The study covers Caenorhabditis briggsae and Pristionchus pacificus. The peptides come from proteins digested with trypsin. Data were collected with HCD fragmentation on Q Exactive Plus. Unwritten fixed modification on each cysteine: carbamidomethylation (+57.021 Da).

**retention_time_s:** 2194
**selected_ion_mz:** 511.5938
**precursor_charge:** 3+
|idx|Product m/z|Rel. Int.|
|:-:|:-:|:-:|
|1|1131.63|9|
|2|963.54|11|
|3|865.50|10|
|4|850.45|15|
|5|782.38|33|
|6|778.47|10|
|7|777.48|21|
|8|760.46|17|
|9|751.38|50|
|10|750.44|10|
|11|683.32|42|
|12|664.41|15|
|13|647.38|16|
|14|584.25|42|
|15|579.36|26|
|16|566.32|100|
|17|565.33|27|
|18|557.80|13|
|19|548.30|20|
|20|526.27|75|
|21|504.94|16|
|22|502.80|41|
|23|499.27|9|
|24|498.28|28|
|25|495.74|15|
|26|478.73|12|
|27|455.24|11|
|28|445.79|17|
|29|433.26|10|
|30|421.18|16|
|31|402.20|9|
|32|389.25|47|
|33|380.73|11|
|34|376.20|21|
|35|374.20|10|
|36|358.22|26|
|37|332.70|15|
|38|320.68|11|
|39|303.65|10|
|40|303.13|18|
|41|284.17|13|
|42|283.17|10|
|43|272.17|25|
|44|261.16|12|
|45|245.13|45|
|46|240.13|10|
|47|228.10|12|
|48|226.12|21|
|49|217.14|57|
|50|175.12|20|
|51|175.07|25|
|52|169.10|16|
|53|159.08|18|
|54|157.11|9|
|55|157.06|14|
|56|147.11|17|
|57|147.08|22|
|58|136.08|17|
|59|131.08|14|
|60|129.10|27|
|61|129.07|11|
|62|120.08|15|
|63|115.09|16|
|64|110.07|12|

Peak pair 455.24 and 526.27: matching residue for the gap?
The residue matching the gap of 71.03 is alanine (A), residue mass 71.04.

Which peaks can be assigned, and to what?
y1 +K (147.11); y2 +N (261.16); y2++ (131.08); y3 +C (421.18); y4 +Y (584.25); y5 +V (683.32); y6 +V (782.38); b4 (455.24); b5 +A (526.27); b7 +PQ (751.38); b7++ (376.20); b8 +V (850.45); y1-H2O (129.10); y8-NH3++ (495.74); b6-NH3++ (303.65); a5 (498.28); immonium Y (136.08)

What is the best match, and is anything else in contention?
SRPNAPQVVYCNK, very high

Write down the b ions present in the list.
b4, b5, b7 and b8.

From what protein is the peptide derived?
Sidoreflexin (WBGene00102657, A0A454Y1Y9, Pristionchus pacificus), residues 310 to 322.